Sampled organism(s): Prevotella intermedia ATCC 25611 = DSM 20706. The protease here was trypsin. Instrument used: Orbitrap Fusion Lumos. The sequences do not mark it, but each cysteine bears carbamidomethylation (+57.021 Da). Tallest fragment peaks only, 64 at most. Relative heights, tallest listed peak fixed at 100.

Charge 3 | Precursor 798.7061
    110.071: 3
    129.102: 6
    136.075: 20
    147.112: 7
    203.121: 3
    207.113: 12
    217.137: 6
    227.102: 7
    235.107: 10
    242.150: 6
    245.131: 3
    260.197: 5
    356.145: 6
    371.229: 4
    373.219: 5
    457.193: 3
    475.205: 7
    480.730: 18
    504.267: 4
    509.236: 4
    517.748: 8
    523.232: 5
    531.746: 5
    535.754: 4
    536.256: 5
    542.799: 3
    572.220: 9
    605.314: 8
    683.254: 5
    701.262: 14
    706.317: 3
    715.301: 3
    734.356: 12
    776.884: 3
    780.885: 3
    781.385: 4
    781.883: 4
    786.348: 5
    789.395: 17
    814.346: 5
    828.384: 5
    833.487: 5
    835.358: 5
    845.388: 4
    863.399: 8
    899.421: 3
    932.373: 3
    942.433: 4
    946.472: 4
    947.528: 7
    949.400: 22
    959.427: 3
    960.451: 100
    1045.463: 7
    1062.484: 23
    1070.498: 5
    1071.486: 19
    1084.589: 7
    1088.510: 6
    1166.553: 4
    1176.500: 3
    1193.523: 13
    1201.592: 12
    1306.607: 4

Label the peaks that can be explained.
147.112: y1; 260.197: y2; 504.267: y4; 605.314: y5; 734.356: y6; 863.399: y7; 960.451: y8; 480.730: y8(2+); 1088.510: y9; 1201.592: y10; 235.107: b2; 706.317: b6; 835.358: b7; 949.400: b8; 475.205: b8(2+); 1062.484: b9; 531.746: b9(2+); 1193.523: b10; 1306.607: b11; 129.102: y1-18; 371.229: y3-18; 845.388: y7-18; 942.433: y8-18; 1070.498: y9-18; 1071.486: y9-17; 535.754: y9-18(2+); 932.373: b8-17; 1045.463: b9-17; 523.232: b9-17(2+); 1176.500: b10-17; 207.113: a2; 217.137: internal-IM-28; 227.102: internal-PE; 242.150: internal-LQ; 245.131: internal-IM; 356.145: internal-PEE; 457.193: internal-PEET; 572.220: internal-PEETD; 701.262: internal-PEETDE; 136.075: Imm-Y; 536.256: y9-18(2+) M+1

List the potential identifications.
YANDNKENIMLQPEETDEIK
Confidence: confident
Could also be: none

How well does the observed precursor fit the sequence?
The theoretical m/z is 798.7092, which gives an error of -3.8 ppm.